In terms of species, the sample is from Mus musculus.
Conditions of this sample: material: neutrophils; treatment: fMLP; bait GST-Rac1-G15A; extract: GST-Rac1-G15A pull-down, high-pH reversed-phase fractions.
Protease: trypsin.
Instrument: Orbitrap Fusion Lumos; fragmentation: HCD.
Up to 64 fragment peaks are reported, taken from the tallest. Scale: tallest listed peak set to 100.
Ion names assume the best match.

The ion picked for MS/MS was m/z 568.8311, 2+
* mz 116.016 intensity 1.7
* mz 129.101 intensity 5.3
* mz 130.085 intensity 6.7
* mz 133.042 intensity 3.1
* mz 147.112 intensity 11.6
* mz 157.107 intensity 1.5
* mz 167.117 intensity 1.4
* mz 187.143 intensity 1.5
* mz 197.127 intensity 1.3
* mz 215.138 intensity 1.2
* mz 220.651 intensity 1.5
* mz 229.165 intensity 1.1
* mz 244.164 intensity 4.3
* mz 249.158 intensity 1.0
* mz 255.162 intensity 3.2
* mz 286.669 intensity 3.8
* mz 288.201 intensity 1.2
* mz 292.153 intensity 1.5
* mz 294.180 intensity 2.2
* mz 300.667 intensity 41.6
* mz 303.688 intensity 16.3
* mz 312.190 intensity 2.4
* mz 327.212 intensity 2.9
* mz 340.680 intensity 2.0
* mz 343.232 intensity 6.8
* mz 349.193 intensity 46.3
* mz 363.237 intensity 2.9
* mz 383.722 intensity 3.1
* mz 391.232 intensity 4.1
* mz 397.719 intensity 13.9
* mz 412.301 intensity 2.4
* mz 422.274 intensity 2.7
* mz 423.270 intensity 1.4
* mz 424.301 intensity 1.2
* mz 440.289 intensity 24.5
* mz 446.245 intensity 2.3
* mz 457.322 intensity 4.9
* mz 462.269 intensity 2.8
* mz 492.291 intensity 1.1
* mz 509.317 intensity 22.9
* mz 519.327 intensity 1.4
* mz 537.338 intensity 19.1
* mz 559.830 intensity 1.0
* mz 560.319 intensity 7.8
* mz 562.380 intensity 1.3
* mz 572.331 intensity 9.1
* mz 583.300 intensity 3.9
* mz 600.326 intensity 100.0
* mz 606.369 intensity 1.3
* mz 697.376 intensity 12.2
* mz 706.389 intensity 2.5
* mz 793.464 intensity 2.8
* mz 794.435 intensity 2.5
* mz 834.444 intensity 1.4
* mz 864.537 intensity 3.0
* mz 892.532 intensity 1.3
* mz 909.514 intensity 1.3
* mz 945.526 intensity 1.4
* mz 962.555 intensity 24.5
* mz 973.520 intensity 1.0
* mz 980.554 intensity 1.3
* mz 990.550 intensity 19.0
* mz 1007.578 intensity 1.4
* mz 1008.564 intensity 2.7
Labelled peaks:
y1 +K: 147.112
y3 +PV: 343.232
y5 +PP: 537.338
y8 +VLC[Carbamidomethyl]: 909.514
y9 +A: 980.554
b3 +RAV: 327.212
b5 +LC[Carbamidomethyl]: 600.326
b5 2+: 300.667
b6 +P: 697.376
b6 2+: 349.193
b7 +P: 794.435
b7 2+: 397.719
b8 2+ +P: 446.245
b9 +V: 990.550
y1-H2O: 129.101
y1-NH3: 130.085
y4-H2O: 422.274
b4-NH3: 423.270
b5-NH3: 583.300
b5-NH3 2+: 292.153
b6-NH3 2+: 340.680
b9-NH3: 973.520
a5: 572.331
a9: 962.555
prec-H2O 2+: 559.830
prec-NH3 2+: 560.319
internal PV: 197.127
internal PPV: 294.180
internal PPPV: 391.232
imm(C(cam)): 133.042
Leading candidate: RAVLC[Carbamidomethyl]PPPVK
How sure: near certain, 99%
Could also be: none in contention
Modifications: carbamidomethylation on C5
Mass error: -5.2 ppm
Explained intensity: 74%
Bonds covered: 8 of 9
Termini: one end was not made by the enzyme